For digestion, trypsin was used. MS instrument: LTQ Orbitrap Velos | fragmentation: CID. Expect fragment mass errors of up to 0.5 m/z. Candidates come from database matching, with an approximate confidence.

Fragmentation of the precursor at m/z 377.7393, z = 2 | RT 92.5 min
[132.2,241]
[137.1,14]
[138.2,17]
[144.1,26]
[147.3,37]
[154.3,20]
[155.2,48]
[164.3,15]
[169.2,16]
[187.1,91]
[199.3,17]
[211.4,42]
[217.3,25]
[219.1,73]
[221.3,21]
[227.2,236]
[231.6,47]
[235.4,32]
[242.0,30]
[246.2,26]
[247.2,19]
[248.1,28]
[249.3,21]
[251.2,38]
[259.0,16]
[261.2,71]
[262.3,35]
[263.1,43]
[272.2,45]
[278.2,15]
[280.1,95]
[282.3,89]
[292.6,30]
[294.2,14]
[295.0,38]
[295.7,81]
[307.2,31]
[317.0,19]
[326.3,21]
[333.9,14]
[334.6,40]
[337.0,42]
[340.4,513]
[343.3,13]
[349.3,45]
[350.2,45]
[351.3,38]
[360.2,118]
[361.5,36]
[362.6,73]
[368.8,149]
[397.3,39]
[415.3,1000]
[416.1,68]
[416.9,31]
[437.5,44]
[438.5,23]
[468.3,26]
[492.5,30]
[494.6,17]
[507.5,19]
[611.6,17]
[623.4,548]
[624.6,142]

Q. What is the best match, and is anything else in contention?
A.
- LLLPGEL 95%

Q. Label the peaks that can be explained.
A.
415.3	y4
623.4	b6
340.4	b3
132.2	y1
227.2	b2
368.8	p-H2O++
624.6	b6 iso1
261.2	y2
416.1	y4 iso1
437.5	b4
397.3	y4-H2O

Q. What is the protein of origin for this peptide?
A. Histone H2B type 3-B (H2BC26, Q8N257), residues 101 to 107 (shared; other genes: 17).

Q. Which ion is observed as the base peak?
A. Identity of m/z 415.3: y4 - the last 4 residues (PGEL), charge 1+.